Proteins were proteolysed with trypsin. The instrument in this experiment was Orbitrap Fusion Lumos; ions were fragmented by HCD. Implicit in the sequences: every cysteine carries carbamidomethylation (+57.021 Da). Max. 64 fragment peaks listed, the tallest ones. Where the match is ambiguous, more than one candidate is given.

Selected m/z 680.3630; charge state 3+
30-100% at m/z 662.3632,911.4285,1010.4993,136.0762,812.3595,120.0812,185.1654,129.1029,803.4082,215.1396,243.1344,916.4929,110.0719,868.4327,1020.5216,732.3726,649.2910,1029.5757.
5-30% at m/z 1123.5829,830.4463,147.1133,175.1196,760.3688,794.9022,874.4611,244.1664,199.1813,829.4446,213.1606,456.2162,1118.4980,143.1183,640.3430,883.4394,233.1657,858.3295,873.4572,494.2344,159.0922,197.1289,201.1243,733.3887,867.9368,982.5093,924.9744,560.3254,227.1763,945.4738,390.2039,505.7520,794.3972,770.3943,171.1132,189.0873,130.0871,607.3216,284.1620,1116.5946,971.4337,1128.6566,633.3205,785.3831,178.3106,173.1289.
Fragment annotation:
- 110.0719: imm. H
- 129.1029: y1-H2O
- 130.0871: y1-NH3
- 136.0762: imm. Y
- 147.1133: y1
- 456.2162: b7 2+
- 505.7520: b8 2+
- 560.3254: y4
- 649.2910: b5
- 732.3726: y6
- 803.4082: y7
- 812.3595: b6
- 883.4394: a7
- 911.4285: b7
- 916.4929: y8
- 982.5093: a8
- 1010.4993: b8
- 1029.5757: y9
- 1123.5829: b9
Putative IDs:
- RYD[+14.0157]AEYVVILAGDHIYK 45%
- RYDAE[+14.0157]YVVILAGDHIYK 20%
- R[+14.0157]YDAEYVVILAGDHIYK 20%